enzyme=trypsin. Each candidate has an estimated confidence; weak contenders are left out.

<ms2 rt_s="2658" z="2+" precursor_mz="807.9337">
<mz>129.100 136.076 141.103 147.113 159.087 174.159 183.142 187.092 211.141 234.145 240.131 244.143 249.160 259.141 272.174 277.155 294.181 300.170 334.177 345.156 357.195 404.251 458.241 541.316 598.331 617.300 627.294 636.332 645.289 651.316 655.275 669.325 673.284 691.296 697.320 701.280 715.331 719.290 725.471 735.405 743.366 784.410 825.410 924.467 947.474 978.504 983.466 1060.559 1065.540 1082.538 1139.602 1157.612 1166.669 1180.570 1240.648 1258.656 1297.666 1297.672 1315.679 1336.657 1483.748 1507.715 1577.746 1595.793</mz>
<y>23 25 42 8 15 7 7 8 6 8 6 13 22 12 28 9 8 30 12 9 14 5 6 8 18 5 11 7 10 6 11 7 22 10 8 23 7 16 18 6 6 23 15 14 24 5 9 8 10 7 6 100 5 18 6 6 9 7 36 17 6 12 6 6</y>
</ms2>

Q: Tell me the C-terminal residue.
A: Lysine [K].

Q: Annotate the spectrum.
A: 147.11 y1 +K, 234.15 y2 +S, 404.25 y4 +AV, 598.33 y6 +GH, 784.41 y7 +W, 947.47 y8 +Y, 1060.56 y9 +L, 1157.61 y10 +P, 1258.66 y11 +T, 1315.68 y12 +G, 300.17 b2 +IW, 357.20 b3 +G, 458.24 b4 +T, 1139.60 y10-H2O, 1240.65 y11-H2O, 1297.67 y12-H2O, 1483.75 y13-H2O, 272.17 a2, 249.16 LY-CO internal, 277.16 LY internal, 345.16 WGT internal, 136.08 immonium Y

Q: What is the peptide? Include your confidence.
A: IWGTPLYWGHAVSK (90%)